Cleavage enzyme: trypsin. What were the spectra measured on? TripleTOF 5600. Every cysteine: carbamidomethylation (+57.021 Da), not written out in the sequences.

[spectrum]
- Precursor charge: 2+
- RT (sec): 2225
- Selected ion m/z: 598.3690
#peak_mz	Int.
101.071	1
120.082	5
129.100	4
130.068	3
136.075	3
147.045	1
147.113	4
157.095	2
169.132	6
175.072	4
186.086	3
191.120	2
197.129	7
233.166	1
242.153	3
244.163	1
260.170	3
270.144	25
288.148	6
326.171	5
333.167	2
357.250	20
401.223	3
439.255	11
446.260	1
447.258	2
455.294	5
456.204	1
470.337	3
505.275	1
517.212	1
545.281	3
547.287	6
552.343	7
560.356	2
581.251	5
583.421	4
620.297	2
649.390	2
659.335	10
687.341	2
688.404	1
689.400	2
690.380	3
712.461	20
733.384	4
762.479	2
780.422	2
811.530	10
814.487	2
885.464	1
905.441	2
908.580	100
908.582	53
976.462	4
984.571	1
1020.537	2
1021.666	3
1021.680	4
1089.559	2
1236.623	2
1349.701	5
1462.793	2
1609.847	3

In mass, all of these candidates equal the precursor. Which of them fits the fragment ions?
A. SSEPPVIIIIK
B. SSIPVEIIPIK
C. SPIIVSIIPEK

SSIPVEIIPIK, option B.

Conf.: almost certain, 99%
Identified fragments: 908.58 y8 | 270.14 b3-H2O | 712.46 y6 | 357.25 y3 | 439.26 int(IPVE) | 811.53 y7 | 552.34 int(PVEII) | 326.17 int(PVE) | 147.11 y1 | 175.07 b2 | 583.42 y5 | 1021.67 y9 | 470.34 y4 | 649.39 int(PVEIIP)